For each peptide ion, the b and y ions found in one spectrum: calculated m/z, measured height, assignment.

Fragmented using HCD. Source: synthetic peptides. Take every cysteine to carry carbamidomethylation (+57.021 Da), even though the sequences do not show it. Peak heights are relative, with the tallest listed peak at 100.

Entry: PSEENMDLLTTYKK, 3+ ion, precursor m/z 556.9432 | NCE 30
- 147.113 = 37 (y1)
- 185.092 = 14 (b2)
- 275.208 = 16 (y2)
- 314.135 = 8 (b3)
- 320.687 = 9 (y5^2)
- 377.229 = 9 (y6^2)
- 433.771 = 8 (y7^2)
- 438.271 = 11 (y3)
- 443.177 = 19 (b4)
- 539.319 = 33 (y4)
- 556.805 = 100 (y9^2)
- 640.366 = 99 (y5)
- 678.347 = 11 (y11^2)
- 688.261 = 9 (b6)
- 742.869 = 17 (y12^2)
- 753.451 = 53 (y6)
- 786.385 = 35 (y13^2)
- 803.288 = 76 (b7)
- 866.535 = 17 (y7)
- 916.372 = 20 (b8)
- 981.562 = 20 (y8)

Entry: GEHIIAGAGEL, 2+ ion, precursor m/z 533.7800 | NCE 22
- 132.102 = 54 (y1)
- 187.071 = 32 (b2)
- 261.145 = 7 (y2)
- 318.166 = 12 (y3)
- 324.130 = 4 (b3)
- 375.201 = 6 (b8^2)
- 389.203 = 3 (y4)
- 403.711 = 13 (b9^2)
- 437.214 = 12 (b4)
- 446.225 = 10 (y5)
- 468.233 = 100 (b10^2)
- 517.262 = 14 (y6)
- 550.298 = 23 (b5)
- 621.336 = 22 (b6)
- 630.346 = 3 (y7)
- 678.357 = 12 (b7)
- 743.430 = 2 (y8)
- 749.394 = 59 (b8)
- 806.416 = 46 (b9)
- 935.458 = 96 (b10)

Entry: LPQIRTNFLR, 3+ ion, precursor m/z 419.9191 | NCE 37
- 175.119 = 51 (y1)
- 211.144 = 2 (b2)
- 218.139 = 1 (y3^2)
- 288.203 = 7 (y2)
- 339.203 = 3 (b3)
- 403.735 = 7 (y6^2)
- 435.271 = 7 (y3)
- 460.277 = 45 (y7^2)
- 485.777 = 2 (b8^2)
- 524.307 = 100 (y8^2)
- 542.319 = 1 (b9^2)
- 549.314 = 9 (y4)
- 572.833 = 74 (y9^2)
- 650.362 = 21 (y5)
- 806.463 = 1 (y6)
- 919.547 = 1 (y7)
- 970.547 = 4 (b8)

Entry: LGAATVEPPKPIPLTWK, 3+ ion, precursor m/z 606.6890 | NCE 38
- 147.113 = 40 (y1)
- 171.113 = 100 (b2)
- 242.150 = 51 (b3)
- 313.187 = 7 (b4)
- 333.192 = 36 (y2)
- 434.240 = 25 (y3)
- 540.334 = 8 (y9^2)
- 588.861 = 75 (y10^2)
- 644.377 = 97 (y5)
- 753.440 = 8 (y13^2)
- 852.988 = 10 (y16^2)
- 854.513 = 52 (y7)
- 982.608 = 10 (y8)
- 1079.661 = 21 (y9)
- 1176.714 = 63 (y10)
- 1305.757 = 7 (y11)

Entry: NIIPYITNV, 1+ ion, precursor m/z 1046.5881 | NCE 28
- 228.134 = 29 (b2)
- 232.129 = 3 (y2)
- 333.177 = 6 (y3)
- 341.218 = 23 (b3)
- 438.271 = 4 (b4)
- 446.261 = 6 (y4)
- 601.334 = 12 (b5)
- 609.324 = 1 (y5)
- 706.377 = 100 (y6)
- 714.419 = 8 (b6)
- 815.466 = 3 (b7)
- 819.461 = 11 (y7)
- 929.509 = 1 (b8)

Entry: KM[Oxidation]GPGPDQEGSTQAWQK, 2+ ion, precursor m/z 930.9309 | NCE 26
- 147.113 = 5 (y1)
- 275.171 = 32 (y2)
- 276.138 = 24 (b2)
- 333.159 = 7 (b3)
- 461.251 = 26 (y3)
- 532.288 = 21 (y4)
- 699.313 = 61 (b7)
- 700.809 = 17 (b14^2)
- 764.855 = 20 (y14^2)
- 793.366 = 62 (y15^2)
- 793.849 = 50 (b15^2)
- 857.878 = 50 (b16^2)
- 866.883 = 100 (y16^2)
- 905.448 = 23 (y8)
- 956.414 = 23 (b9)
- 1162.549 = 42 (y10)
- 1329.574 = 9 (b13)
- 1400.611 = 26 (b14)
- 1585.724 = 27 (y15)
- 1586.690 = 25 (b15)

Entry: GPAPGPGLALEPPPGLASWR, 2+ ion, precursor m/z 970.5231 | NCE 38
- 155.081 = 35 (b2)
- 175.119 = 7 (y1)
- 226.119 = 8 (b3)
- 323.171 = 19 (b4)
- 361.198 = 3 (y2)
- 380.193 = 5 (b5)
- 448.230 = 4 (y3)
- 477.246 = 4 (b6)
- 519.267 = 3 (y4)
- 632.352 = 2 (y5)
- 689.373 = 2 (y6)
- 732.404 = 1 (y14^2)
- 786.426 = 8 (y7)
- 809.441 = 8 (y16^2)
- 883.478 = 100 (y8)
- 960.515 = 1 (b11)
- 980.531 = 26 (y9)
- 1057.568 = 2 (b12)
- 1109.574 = 4 (y10)
- 1222.658 = 3 (y11)
- 1293.695 = 4 (y12)
- 1406.779 = 1 (y13)
- 1463.801 = 10 (y14)
- 1617.875 = 29 (y16)

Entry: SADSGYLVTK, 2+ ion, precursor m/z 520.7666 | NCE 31
- 147.113 = 6 (y1)
- 159.076 = 62 (b2)
- 248.160 = 20 (y2)
- 274.103 = 18 (b3)
- 347.229 = 14 (y3)
- 361.135 = 4 (b4)
- 418.157 = 2 (b5)
- 460.313 = 10 (y4)
- 581.220 = 1 (b6)
- 623.376 = 9 (y5)
- 680.398 = 30 (y6)
- 694.304 = 1 (b7)
- 767.430 = 42 (y7)
- 882.457 = 100 (y8)
- 953.494 = 5 (y9)

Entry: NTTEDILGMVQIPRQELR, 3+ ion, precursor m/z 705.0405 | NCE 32
- 175.119 = 12 (y1)
- 216.098 = 42 (b2)
- 288.203 = 24 (y2)
- 317.146 = 3 (b3)
- 351.206 = 1 (y5^2)
- 399.733 = 5 (y6^2)
- 446.188 = 3 (b4)
- 456.275 = 4 (y7^2)
- 520.304 = 5 (y8^2)
- 545.304 = 2 (y4)
- 561.215 = 8 (b5)
- 569.838 = 9 (y9^2)
- 635.358 = 11 (y10^2)
- 663.869 = 100 (y11^2)
- 674.299 = 3 (b6)
- 720.411 = 89 (y12^2)
- 776.953 = 35 (y13^2)
- 787.383 = 2 (b7)
- 798.458 = 3 (y6)
- 834.467 = 49 (y14^2)
- 898.988 = 45 (y15^2)
- 911.542 = 2 (y7)
- 949.512 = 60 (y16^2)

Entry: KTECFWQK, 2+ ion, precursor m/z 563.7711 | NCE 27
- 147.113 = 42 (y1)
- 230.150 = 10 (b2)
- 275.171 = 19 (y2)
- 359.193 = 8 (b3)
- 384.679 = 1 (y5^2)
- 426.689 = 10 (b6^2)
- 449.200 = 1 (y6^2)
- 461.251 = 16 (y3)
- 490.718 = 3 (b7^2)
- 499.724 = 3 (y7^2)
- 519.223 = 5 (b4)
- 608.319 = 11 (y4)
- 666.292 = 22 (b5)
- 768.350 = 23 (y5)
- 852.371 = 28 (b6)
- 897.392 = 46 (y6)
- 980.429 = 34 (b7)
- 998.440 = 100 (y7)

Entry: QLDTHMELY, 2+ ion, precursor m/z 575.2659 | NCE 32
- 182.081 = 100 (y1)
- 242.150 = 5 (b2)
- 295.165 = 28 (y2)
- 298.145 = 1 (b5^2)
- 357.177 = 1 (b3)
- 363.666 = 1 (b6^2)
- 428.187 = 6 (b7^2)
- 458.225 = 1 (b4)
- 484.729 = 3 (b8^2)
- 511.237 = 5 (y8^2)
- 555.248 = 1 (y4)
- 595.283 = 7 (b5)
- 692.307 = 5 (y5)
- 726.324 = 5 (b6)
- 793.355 = 4 (y6)
- 855.367 = 15 (b7)
- 908.382 = 9 (y7)
- 968.451 = 6 (b8)
- 1021.466 = 2 (y8)

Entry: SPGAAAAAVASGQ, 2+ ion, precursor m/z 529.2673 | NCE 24
- 147.076 = 100 (y1)
- 185.092 = 2 (b2)
- 204.098 = 79 (y2)
- 242.114 = 2 (b3)
- 291.130 = 62 (y3)
- 313.151 = 5 (b4)
- 362.167 = 49 (y4)
- 455.225 = 9 (b6)
- 461.235 = 15 (y5)
- 526.262 = 17 (b7)
- 532.273 = 8 (y6)
- 597.299 = 37 (b8)
- 603.310 = 4 (y7)
- 674.347 = 2 (y8)
- 696.367 = 60 (b9)
- 745.384 = 2 (y9)
- 767.405 = 44 (b10)
- 854.437 = 16 (b11)
- 911.458 = 12 (b12)

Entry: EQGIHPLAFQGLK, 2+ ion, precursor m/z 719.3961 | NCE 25
- 147.113 = 12 (y1)
- 258.108 = 7 (b2)
- 260.197 = 4 (y2)
- 315.130 = 16 (b3)
- 317.218 = 11 (y3)
- 428.214 = 12 (b4)
- 437.263 = 2 (y8^2)
- 445.277 = 4 (y4)
- 505.793 = 30 (y9^2)
- 561.291 = 1 (b10^2)
- 562.335 = 2 (y10^2)
- 565.273 = 52 (b5)
- 589.801 = 5 (b11^2)
- 590.846 = 28 (y11^2)
- 592.345 = 7 (y5)
- 654.875 = 18 (y12^2)
- 662.326 = 2 (b6)
- 663.382 = 8 (y6)
- 775.410 = 3 (b7)
- 776.466 = 4 (y7)
- 846.447 = 4 (b8)
- 873.519 = 100 (y8)
- 993.515 = 3 (b9)
- 1010.578 = 40 (y9)
- 1121.574 = 4 (b10)
- 1123.662 = 1 (y10)
- 1178.595 = 5 (b11)
- 1180.684 = 9 (y11)
- 1291.679 = 8 (b12)

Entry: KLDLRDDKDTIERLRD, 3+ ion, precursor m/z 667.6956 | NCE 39
- 134.045 = 5 (y1)
- 242.186 = 4 (b2)
- 280.169 = 18 (y4^2)
- 290.146 = 5 (y2)
- 344.690 = 3 (y5^2)
- 357.213 = 9 (b3)
- 401.233 = 5 (y6^2)
- 403.230 = 13 (y3)
- 451.756 = 100 (y7^2)
- 509.270 = 6 (y8^2)
- 550.291 = 2 (b9^2)
- 573.317 = 41 (y9^2)
- 600.815 = 4 (b10^2)
- 626.398 = 5 (b5)
- 630.831 = 18 (y10^2)
- 688.344 = 9 (y11^2)
- 741.425 = 7 (b6)
- 822.937 = 3 (y13^2)
- 856.452 = 20 (b7)
- 856.471 = 20 (b14^2)
- 902.505 = 4 (y7)
- 984.547 = 3 (b8)
- 1099.574 = 14 (b9)